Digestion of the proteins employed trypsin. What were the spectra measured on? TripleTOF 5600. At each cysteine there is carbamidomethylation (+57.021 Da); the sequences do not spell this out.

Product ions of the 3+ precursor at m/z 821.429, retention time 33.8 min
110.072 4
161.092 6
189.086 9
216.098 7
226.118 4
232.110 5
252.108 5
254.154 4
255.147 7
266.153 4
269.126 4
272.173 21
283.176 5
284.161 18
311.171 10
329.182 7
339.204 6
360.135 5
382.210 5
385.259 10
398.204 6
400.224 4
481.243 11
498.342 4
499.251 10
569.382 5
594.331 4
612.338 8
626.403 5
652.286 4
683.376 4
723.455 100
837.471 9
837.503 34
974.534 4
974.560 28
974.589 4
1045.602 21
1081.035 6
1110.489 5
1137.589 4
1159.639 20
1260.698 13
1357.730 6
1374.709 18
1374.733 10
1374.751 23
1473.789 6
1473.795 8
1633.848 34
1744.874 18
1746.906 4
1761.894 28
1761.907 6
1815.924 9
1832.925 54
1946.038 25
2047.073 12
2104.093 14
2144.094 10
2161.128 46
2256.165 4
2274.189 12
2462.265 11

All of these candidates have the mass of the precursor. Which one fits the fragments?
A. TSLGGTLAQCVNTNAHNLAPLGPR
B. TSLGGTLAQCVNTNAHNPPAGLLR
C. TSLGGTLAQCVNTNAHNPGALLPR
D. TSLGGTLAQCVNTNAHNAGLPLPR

Answer: C, TSLGGTLAQCVNTNAHNPGALLPR.

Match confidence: 0.99
Peak annotations: immonium H 110.072; a2 161.092; b2 189.086; internal NT 216.098; internal PGA 226.118; y2-NH3 255.147; internal NPG 269.126; y2 272.173; b3-H2O 284.161; internal LGGT 329.182; internal PGAL 339.204; internal AQC 360.135; y3 385.259; b5-H2O 398.204; y4 498.342; b6-H2O 499.251; y5 569.382; b7-H2O 612.338; y6 626.403; b8-H2O 683.376; y7 723.455; y8 837.503; y9 974.560; y10 1045.602; y21++ 1081.035; y22++ 1137.589; y11 1159.639; y12 1260.698; y13-NH3 1357.730; y13 1374.733; y14 1473.789; y15 1633.848; y16-NH3 1744.874; y16 1761.894; y17-NH3 1815.924; y17 1832.925; y18 1946.038; y19 2047.073; y20 2104.093; y21-NH3 2144.094; y21 2161.128; y22-H2O 2256.165; y22 2274.189; prec 2462.265